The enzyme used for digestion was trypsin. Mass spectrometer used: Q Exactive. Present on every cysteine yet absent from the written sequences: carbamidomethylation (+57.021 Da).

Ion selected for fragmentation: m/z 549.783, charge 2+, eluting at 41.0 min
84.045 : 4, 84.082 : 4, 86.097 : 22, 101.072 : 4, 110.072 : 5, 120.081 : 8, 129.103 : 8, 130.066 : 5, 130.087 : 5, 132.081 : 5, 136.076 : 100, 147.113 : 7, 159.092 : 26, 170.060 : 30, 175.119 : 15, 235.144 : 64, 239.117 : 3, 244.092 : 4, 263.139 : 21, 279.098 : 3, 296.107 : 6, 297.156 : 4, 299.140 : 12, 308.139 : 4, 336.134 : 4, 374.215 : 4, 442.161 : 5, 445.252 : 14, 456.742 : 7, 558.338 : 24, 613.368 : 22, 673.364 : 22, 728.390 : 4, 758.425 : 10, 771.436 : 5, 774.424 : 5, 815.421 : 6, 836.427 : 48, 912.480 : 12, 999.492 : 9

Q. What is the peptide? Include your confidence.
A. VYYDLAQAR (confidence 0.99)

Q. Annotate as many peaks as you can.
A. Y immonium (136.076); a2 (235.144); y7 (836.427); y5 (558.338); y6 (673.364); L/I immonium (86.097); b2 (263.139); y1 (175.119); y4 (445.252); y8 (999.492); int. YYD (442.161); y3 (374.215); Q-NH3 immonium (84.045); Q immonium (101.072); int. YD (279.098)

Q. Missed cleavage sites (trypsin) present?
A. Missed cleavages: none.

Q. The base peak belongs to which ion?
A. m/z: 136.076 | Ion: Y immonium | Description: the immonium ion of tyrosine